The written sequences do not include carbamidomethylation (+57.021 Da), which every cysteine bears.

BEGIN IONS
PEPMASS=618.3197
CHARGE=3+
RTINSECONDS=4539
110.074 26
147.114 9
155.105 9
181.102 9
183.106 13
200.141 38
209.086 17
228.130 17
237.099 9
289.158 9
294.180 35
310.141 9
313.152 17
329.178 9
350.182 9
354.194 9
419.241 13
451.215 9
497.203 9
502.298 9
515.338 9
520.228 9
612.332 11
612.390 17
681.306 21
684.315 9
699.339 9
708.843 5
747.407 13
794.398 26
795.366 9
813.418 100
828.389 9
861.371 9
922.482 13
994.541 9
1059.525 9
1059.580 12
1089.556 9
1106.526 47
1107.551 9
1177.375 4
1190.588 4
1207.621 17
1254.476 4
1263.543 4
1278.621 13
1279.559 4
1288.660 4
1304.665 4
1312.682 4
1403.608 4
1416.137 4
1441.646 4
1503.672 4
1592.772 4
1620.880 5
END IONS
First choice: NLPLHATPSQLEEEFK
ID confidence: strong
Explained intensity: 55%
Cleavages seen: 7 of 15
Neutral mass: 1851.937 Da
Order not fixed by the main ion series: N1-L2, P3-H5, A6-T7, P8-Q10
Labelled peaks: Imm-H = 110.074, y1 = 147.114, a2 = 200.141, b2 = 228.130, y2 = 294.180, internal-PSQ = 313.152, internal-SQL = 329.178, internal-PLHA = 419.241, y5 = 681.306, internal-PSQLEE = 684.315, y12-H2O(2+) = 699.339, b7 = 747.407, y6 = 794.398, y14(2+) = 813.418, y9 = 1106.526, y11 = 1278.621

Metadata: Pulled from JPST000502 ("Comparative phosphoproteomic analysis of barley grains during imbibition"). Recorded for this sample: organism: Hordeum vulgare; strain: Golden Promise; material: embryo; extract: phosphopeptide enrichment (HAMMOC, titania). Proteins were digested with trypsin. Instrument: TripleTOF 5600.